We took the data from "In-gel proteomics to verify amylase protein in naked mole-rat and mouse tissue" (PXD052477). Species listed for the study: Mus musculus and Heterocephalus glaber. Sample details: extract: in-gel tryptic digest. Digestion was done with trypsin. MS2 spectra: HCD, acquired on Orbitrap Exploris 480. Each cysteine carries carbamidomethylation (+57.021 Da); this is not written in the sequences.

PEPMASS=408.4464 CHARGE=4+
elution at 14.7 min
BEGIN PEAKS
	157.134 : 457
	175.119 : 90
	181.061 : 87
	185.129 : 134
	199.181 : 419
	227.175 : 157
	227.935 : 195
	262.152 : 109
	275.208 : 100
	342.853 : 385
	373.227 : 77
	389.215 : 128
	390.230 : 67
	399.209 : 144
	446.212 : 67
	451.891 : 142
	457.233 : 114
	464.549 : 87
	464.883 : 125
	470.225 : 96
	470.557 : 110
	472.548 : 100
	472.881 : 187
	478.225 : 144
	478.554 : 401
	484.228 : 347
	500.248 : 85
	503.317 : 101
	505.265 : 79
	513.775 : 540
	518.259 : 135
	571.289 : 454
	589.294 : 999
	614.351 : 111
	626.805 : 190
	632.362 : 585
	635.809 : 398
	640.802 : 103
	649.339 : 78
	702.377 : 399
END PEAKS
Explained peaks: y1 +R at 175.119 | y2 +S at 262.152 | y3 +H at 399.209 | y7++ at 457.233 | y8++ +L at 513.775 | y8+++ at 342.853 | y9++ +D at 571.289 | y10++ +E at 635.809 | y8-NH3++ at 505.265 | y10-H2O++ at 626.805
Suggested sequence: VNM[+15.9949]EDLREQTHSR (very strong)
Mods: oxidation on M3 | Matched intensity: 29% | Bonds covered: 7 of 12 | Precursor neutral mass: 1629.756 Da | Order not shown by the fragments: V1-M3, R7-T10